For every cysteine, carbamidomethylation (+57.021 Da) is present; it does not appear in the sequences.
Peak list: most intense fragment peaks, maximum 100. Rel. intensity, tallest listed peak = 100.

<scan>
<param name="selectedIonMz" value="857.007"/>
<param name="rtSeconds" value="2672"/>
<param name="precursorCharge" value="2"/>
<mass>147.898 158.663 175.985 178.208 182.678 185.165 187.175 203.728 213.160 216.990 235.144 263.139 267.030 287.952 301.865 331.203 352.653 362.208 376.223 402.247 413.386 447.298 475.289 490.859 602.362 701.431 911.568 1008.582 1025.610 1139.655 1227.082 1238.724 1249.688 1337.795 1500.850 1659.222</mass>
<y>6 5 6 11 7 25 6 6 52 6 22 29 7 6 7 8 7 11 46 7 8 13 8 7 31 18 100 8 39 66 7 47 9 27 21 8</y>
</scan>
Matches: {"IVYVVNNPLVSLNLR": "confident"}
Mods: none; Share of listed intensity explained: 82%; Bonds covered: 9 of 14
Peak assignments: 402.25 (y3); 602.36 (y5); 701.43 (y6); 911.57 (y8); 1025.61 (y9); 1139.66 (y10); 1238.72 (y11); 1337.80 (y12); 1500.85 (y13); 213.16 (b2); 376.22 (b3); 475.29 (b4); 1008.58 (y9-NH3); 185.17 (a2); 447.30 (a4); 235.14 (VY-CO internal); 263.14 (VY internal); 362.21 (VYV internal)

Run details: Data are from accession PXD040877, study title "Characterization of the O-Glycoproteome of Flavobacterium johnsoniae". Taxonomy: Flavobacterium johnsoniae UW101. Experimental condition: strain: UW101; extract: SDS-PAGE gel bands, trypsin digest. The peptides result from digestion with trypsin. For these measurements the instrument was Orbitrap Fusion Lumos.